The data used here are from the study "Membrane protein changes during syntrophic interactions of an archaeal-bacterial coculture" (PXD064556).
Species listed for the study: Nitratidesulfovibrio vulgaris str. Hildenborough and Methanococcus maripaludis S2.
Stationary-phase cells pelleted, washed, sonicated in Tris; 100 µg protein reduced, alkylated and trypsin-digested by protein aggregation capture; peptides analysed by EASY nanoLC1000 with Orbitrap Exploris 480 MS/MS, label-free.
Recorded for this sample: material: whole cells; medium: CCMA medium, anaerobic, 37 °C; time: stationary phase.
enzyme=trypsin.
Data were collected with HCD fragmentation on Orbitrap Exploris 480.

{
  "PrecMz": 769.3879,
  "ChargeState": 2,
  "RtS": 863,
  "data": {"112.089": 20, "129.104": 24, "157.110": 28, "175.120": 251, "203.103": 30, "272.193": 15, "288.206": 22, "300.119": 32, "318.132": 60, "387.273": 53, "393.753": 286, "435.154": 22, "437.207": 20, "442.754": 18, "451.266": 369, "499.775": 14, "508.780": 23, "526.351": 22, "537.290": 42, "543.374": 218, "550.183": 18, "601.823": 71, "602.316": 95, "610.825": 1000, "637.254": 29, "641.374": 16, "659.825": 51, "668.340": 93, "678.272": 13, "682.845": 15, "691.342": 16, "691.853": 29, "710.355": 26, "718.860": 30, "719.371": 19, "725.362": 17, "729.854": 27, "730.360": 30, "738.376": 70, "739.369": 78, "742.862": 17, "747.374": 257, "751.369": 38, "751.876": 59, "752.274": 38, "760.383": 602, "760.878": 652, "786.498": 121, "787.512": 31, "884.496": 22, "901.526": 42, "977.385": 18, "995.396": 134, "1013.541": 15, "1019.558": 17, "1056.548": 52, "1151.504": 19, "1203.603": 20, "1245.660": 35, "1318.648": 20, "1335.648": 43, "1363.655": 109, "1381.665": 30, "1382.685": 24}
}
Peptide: TTDFGDDKDRVLR
Conf.: very high
PTMs: none
Elemental formula: C64H104N20O24
Theoretical neutral mass: 1536.7532 Da
Error: +5.2 ppm
Intensity explained: 83%
Bonds covered: 11 of 12
Source protein: Arginine--tRNA ligase (argS, Q72CN5)
Taxon: Nitratidesulfovibrio vulgaris
What each peak is: 112.089 immonium R-NH3; 157.110 y(1)-H2O+; 175.120 y(1)+; 203.103 b(2)+; 288.206 y(2)+; 300.119 b(3)-H2O+; 318.132 b(3)+; 387.273 y(3)+; 393.753 y(6)++; 435.154 DFGD internal; 442.754 y(7)-NH3++; 451.266 y(7)++; 499.775 y(8)-H2O++; 508.780 y(8)++; 526.351 y(4)-NH3+; 537.290 y(9)++; 543.374 y(4)+; 601.823 y(10)-H2O++; 602.316 y(10)-NH3++; 610.825 y(10)++; 637.254 b(6)+; 641.374 y(5)-NH3+; 659.825 y(11)-NH3++; 668.340 y(11)++; 710.355 y(12)-NH3++; 718.860 y(12)++; 752.274 b(7)+; 760.383 prec-H2O++; 760.878 prec-NH3++; 786.498 y(6)+; 884.496 y(7)-NH3+; 901.526 y(7)+; 977.385 b(9)-H2O+; 995.396 b(9)+; 1056.548 y(9)-NH3+; 1151.504 b(10)+; 1318.648 y(11)-NH3+; 1363.655 b(12)+